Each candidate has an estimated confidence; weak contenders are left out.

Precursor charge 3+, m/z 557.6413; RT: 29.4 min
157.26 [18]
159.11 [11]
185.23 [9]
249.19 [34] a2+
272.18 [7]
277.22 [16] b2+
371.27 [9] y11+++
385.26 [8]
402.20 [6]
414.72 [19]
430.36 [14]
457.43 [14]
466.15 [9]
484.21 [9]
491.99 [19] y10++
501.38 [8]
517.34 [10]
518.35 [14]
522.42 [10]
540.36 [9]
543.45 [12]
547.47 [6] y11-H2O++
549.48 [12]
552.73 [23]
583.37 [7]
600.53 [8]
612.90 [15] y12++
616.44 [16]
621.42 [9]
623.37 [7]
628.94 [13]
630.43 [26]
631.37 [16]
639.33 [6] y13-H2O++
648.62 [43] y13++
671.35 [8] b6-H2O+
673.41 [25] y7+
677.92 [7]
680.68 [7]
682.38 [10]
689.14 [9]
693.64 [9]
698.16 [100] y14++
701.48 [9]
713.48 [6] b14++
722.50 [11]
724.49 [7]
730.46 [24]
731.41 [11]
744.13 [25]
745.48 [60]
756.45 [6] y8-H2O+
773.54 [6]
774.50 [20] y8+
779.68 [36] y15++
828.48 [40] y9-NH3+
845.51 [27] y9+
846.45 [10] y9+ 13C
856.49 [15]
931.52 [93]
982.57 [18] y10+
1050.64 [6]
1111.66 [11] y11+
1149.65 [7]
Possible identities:
- LYVAIEHATPSGSVVK (confidence 99%)
Modifications: none | Monoisotopic mass: 1669.9039 Da | Precursor mass error: -1.1 ppm | Intensity explained: 41% | Backbone bonds with an ion: 10 of 15 | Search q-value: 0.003 | Observed mass: 1669.902 Da | Residues whose order the peaks leave open: P10-V14, V15-K16

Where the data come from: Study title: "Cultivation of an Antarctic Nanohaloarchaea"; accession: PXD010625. Conditions of this sample: run type: fraction series; organism: Candidatus Nanohaloarchaeum antarcticus with Halorubrum lacusprofundi (enrichment co-culture); material: cells (whole cell protein extract); extract: SDS-PAGE gel slice, in-gel trypsin digest; fraction: gel slice 95-175 kDa. Cleavage enzyme: trypsin. Note that the instrument was Orbitrap Fusion Lumos. Fragment m/z values are accurate only to about 0.5.